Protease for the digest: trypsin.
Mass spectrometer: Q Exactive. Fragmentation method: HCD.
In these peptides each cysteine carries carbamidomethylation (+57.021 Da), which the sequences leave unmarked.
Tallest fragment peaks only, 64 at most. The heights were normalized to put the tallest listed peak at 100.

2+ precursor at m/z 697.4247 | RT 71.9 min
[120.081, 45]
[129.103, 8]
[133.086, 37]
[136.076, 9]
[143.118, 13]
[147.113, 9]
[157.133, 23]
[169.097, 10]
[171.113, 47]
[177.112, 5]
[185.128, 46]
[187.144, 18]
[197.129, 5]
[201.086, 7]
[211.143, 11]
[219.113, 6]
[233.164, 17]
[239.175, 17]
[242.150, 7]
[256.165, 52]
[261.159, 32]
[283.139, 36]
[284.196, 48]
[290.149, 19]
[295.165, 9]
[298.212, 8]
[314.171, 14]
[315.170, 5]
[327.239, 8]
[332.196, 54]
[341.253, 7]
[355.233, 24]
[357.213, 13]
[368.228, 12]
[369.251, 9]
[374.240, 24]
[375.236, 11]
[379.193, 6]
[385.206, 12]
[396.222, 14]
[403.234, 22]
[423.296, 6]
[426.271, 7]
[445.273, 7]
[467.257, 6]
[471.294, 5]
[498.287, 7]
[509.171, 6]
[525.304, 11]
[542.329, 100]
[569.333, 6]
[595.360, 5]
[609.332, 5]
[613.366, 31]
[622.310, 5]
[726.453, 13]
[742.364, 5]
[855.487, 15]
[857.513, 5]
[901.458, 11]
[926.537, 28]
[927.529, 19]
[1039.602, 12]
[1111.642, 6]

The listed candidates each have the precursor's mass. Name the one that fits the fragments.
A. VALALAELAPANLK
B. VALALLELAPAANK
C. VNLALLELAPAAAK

Candidate A. Looking at matched b and y ions, we get 12 for A, 9 for B and 1 for C.

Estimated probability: 0.99
Explained peaks:
129.103: y1-H2O
143.118: a2
147.113: y1
171.113: b2
256.165: int ALA
283.139: int PAN
284.196: b3
298.212: int LAL
314.171: int LAE
327.239: a4
355.233: b4
357.213: y3-NH3
369.251: int ALAL
374.240: y3
385.206: int ALAE
396.222: int PANL
445.273: y4
525.304: y5-NH3
542.329: y5
613.366: y6
726.453: y7
855.487: y8
926.537: y9
1039.602: y10